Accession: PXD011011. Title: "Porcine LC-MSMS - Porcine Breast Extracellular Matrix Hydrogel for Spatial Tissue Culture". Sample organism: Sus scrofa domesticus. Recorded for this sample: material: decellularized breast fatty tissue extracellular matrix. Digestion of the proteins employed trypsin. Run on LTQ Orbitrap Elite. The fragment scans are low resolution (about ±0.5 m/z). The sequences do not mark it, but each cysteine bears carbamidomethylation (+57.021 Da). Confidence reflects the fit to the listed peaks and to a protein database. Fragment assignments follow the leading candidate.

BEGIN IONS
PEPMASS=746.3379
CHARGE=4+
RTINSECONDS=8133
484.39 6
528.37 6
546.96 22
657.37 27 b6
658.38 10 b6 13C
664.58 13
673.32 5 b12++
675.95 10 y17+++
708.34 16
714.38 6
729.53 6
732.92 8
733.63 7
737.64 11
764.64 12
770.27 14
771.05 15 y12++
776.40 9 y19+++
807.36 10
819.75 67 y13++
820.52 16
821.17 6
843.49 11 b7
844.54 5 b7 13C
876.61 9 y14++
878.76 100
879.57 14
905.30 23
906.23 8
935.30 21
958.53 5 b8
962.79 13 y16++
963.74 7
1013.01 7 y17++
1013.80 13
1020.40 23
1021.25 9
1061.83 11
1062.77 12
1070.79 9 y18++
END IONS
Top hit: HATAFEWDTDGNPFDQDIYGREELR (90%)
Modifications: none; Elemental formula: C131H184N36O45; Calculated mass: 2981.3216 Da; Share of listed intensity explained: 34%; Precursor neutral mass: 2981.322 Da; Cleavage: one end was not made by the enzyme